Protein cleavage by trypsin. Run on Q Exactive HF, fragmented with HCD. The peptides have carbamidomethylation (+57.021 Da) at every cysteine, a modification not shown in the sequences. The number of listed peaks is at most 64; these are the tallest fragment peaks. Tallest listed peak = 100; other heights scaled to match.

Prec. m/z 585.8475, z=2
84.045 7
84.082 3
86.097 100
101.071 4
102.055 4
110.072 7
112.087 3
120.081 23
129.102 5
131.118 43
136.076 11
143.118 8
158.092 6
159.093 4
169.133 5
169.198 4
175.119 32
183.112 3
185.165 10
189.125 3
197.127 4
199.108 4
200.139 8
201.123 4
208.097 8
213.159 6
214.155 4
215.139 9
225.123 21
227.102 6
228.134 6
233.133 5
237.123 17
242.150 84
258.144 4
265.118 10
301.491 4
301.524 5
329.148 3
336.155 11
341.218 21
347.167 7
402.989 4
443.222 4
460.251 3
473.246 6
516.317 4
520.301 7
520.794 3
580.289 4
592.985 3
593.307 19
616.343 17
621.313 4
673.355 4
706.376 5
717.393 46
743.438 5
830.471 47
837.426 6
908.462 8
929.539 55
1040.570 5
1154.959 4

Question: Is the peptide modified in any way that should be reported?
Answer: No, nothing to report.

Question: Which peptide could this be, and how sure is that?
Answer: {"LQVLTGVLGDR": "99%"}

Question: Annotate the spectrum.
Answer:
84.05 → imm. Q-NH3
86.10 → imm. L/I
101.07 → imm. Q
112.09 → imm. R-NH3
158.09 → y1-NH3
175.12 → y1
185.17 → internal VL-CO
197.13 → internal LT-H2O
200.14 → internal QV-CO
213.16 → internal VL
214.16 → a2
215.14 → internal LT
225.12 → b2-NH3
228.13 → internal QV
242.15 → b2
258.14 → internal TGV
341.22 → b3
347.17 → y3
443.22 → y4-NH3
460.25 → y4
520.30 → y10-H2O^2+
520.79 → y10-NH3^2+
616.34 → y6
717.39 → y7
830.47 → y8
929.54 → y9
1040.57 → y10-NH3
Probably co-isolated: TYAMLPFSSR/2 at m/z 586.79, with b2 265.12, b3 336.16, y5 593.31, y7 837.43, y8 908.46